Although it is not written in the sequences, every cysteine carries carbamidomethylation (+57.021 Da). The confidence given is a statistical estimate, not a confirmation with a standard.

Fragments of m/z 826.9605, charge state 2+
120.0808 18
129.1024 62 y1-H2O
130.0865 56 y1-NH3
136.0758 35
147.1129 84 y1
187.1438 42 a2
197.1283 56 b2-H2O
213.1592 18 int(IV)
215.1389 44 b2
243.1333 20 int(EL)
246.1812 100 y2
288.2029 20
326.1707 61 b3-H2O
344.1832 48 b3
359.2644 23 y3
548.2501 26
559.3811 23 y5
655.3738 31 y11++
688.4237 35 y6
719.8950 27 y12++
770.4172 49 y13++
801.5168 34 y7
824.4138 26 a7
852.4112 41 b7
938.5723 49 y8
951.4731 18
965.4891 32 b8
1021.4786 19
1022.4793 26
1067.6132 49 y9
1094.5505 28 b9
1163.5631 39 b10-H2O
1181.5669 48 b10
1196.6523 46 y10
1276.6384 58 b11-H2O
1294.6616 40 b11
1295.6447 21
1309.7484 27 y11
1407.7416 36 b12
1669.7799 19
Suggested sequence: ITELEEHIESLIVK
How sure: 99%
Modifications: none; Molecular formula: C74H125N17O25; Calculated mass: 1651.9033 Da; Mass error: +1.9 ppm; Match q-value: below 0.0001; Organism: Drosophila melanogaster; Observed mass: 1651.906 Da

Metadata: The sample was sourced from Drosophila melanogaster. Sample details: material: flight muscle. Cleaved with trypsin. Which instrument and fragmentation? Q Exactive HF and HCD.